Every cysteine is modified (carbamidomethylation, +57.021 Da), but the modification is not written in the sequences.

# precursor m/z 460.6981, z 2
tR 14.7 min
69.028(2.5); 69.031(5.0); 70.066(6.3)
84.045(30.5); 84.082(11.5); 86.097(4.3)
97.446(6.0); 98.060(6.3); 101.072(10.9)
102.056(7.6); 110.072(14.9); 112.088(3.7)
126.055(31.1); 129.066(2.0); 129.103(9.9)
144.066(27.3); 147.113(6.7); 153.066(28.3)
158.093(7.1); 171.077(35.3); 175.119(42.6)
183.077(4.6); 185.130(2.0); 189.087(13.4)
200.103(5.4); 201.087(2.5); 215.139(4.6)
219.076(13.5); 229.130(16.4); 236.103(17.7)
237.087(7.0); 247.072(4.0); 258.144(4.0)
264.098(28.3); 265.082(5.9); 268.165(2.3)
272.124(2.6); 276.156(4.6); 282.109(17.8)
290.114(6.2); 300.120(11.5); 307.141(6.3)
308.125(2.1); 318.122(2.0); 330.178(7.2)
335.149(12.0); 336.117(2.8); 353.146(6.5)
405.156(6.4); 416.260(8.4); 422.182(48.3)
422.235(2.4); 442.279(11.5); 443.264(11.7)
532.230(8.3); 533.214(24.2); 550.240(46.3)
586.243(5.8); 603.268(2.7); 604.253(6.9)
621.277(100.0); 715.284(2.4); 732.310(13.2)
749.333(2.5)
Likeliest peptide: [Acetyl]-EQAQSCR
Chance of being right: 90%
Molecular formula: C34H57N13O15S
Calculated mass: 919.3818 Da
Precursor mass error: -0.1 ppm
Share of listed intensity explained: 56%
Bond coverage: 6 of 6
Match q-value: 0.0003
Protein match: Spectrin alpha chain, non-erythrocytic 1 (Sptan1, P16546)
Position in protein: 951-957
Protein's organism: Mus musculus
Neutral mass: 919.382 Da
Peak assignments: y5 at 621.277, y3 at 422.182, y4 at 550.240, y1 at 175.119, imm. E-H2O at 84.045, a1 at 144.066, y4-NH3 at 533.214, b2-H2O at 282.109, y6-NH3 at 732.310, y2 at 335.149, b2 at 300.120, imm. Q at 101.072, y4-H2O at 532.230, imm. E at 102.056, y1-NH3 at 158.093, y5-NH3 at 604.253, b3-H2O at 353.146, y3-NH3 at 405.156, b5 at 586.243, internal-QA at 200.103, imm. R-NH3 at 112.088, y5-H2O at 603.268, a2 at 272.124, y6 at 749.333, y2-NH3 at 318.122

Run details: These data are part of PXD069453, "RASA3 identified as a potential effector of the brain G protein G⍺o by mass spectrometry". The sample under study is from Mus musculus. Sample conditions: material: whole brain lysate immunoprecipitate; treatment: anti-Gαo IP, GDP; dose: 100 µM nucleotide; extract: gel plug in-gel tryptic digest. The protein sample was treated with trypsin for digestion. The peptide ions were fragmented by HCD; the mass spectrometer was Q Exactive Plus.